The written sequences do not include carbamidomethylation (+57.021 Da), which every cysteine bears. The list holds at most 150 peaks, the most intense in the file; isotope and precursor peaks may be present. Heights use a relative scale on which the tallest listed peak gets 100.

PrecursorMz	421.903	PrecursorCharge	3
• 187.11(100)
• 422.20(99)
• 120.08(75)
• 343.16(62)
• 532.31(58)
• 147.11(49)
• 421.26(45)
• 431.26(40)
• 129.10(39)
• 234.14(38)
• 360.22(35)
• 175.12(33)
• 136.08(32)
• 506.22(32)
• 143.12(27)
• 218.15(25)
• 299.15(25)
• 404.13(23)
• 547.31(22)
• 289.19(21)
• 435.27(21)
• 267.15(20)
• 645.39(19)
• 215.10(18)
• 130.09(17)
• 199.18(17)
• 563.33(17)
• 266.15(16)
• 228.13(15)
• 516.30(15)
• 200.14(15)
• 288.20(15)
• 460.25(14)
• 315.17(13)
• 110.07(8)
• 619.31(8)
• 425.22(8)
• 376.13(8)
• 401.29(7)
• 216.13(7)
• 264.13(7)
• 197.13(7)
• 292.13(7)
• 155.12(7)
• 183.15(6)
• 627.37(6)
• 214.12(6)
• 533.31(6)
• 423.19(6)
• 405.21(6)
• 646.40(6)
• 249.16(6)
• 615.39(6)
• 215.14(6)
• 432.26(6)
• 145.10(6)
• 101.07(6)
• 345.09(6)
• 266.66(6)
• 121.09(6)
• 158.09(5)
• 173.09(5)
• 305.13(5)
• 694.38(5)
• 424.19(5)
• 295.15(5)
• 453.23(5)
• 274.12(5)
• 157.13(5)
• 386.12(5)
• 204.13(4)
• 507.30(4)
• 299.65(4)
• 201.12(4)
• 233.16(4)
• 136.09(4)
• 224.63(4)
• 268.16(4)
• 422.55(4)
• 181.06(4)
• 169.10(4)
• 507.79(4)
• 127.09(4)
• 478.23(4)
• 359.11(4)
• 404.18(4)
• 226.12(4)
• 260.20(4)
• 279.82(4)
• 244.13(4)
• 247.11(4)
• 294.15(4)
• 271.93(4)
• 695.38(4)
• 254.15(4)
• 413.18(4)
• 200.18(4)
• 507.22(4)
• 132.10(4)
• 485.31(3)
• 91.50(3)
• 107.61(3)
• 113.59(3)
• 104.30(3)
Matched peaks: 147.11 y1 +K, 218.15 y2 +A, 289.19 y3 +A, 145.10 y3²⁺, 360.22 y4 +A, 431.26 y5 +A, 216.13 y5²⁺, 532.31 y6 +T, 266.66 y6²⁺, 645.39 y7 +L, 215.10 b2 +DV, 343.16 b3 +Q, 506.22 b4 +Y, 619.31 b5 +L, 129.10 y1-H2O, 130.09 y1-NH3, 200.14 y2-H2O, 201.12 y2-NH3, 516.30 y10-H2O²⁺, 187.11 a2, 315.17 a3, 478.23 a4, 173.09 internal TA, 197.13 internal LT-H2O, 214.12 internal AAA, 215.14 internal LT, 226.12 internal TAA-H2O, 228.13 internal VQ, 244.13 internal TAA, 264.13 internal QY-CO, 292.13 internal QY, 405.21 internal QYL, 101.07 immonium Q, 136.08 immonium Y, 432.26 y5 iso1, 507.22 b4 iso1, 533.31 y6 iso1
Top hit: DVQYLLTAAAAK
Confidence in the match: near certain
Other contenders: -
Elemental formula: C57H94N14O18; Share of listed intensity explained: 49%; Cleavages seen: 10 of 11; Protein: Vitellogenin (PSYICH_LOCUS4159, A0A9P0GA57); Position in protein: 1224-1235; Organism: Psylliodes chrysocephalus; Observed mass: 1262.687 Da; Residues whose order the peaks leave open: D1-V2

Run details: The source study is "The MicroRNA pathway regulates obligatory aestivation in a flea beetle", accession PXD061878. The sample analysed here came from Psylliodes chrysocephalus. Conditions of this sample: material: whole body, adult females (pool of 4). Peptides were produced with trypsin as the protease. Which instrument and fragmentation? Q Exactive and HCD.